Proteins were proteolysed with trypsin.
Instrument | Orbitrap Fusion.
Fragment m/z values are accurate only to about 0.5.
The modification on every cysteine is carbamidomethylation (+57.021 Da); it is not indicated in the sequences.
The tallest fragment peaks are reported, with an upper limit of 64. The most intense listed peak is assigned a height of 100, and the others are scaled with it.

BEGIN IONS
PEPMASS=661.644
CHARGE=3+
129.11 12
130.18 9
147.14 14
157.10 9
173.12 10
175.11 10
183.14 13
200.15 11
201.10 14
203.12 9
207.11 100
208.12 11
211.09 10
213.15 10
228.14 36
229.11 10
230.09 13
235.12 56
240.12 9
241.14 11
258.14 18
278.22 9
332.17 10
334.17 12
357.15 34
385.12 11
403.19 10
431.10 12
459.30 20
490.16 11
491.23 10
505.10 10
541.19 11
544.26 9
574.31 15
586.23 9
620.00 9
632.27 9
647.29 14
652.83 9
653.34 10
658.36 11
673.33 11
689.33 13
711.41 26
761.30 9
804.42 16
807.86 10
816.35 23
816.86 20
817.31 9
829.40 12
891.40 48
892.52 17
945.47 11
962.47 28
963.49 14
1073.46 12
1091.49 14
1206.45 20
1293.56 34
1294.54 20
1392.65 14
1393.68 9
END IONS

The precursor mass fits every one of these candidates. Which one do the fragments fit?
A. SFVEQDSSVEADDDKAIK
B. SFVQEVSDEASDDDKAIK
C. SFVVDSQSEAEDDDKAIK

B fits best.

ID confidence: almost certain, 98%
Peak assignments: 129.11 y1-H2O; 147.14 y1; 207.11 a2; 235.12 b2; 334.17 b3; 403.19 y11³⁺ or y7²⁺; 459.30 y4; 574.31 y5; 647.29 y12²⁺; 673.33 b6-NH3; 689.33 y6; 761.30 y14²⁺; 804.42 y7; 891.40 y8; 892.52 y8 isotope; 945.47 y9-NH3; 962.47 y9; 963.49 y9 isotope; 1073.46 y10-H2O; 1091.49 y10; 1206.45 y11; 1293.56 y12; 1392.65 y13; 1393.68 y13 isotope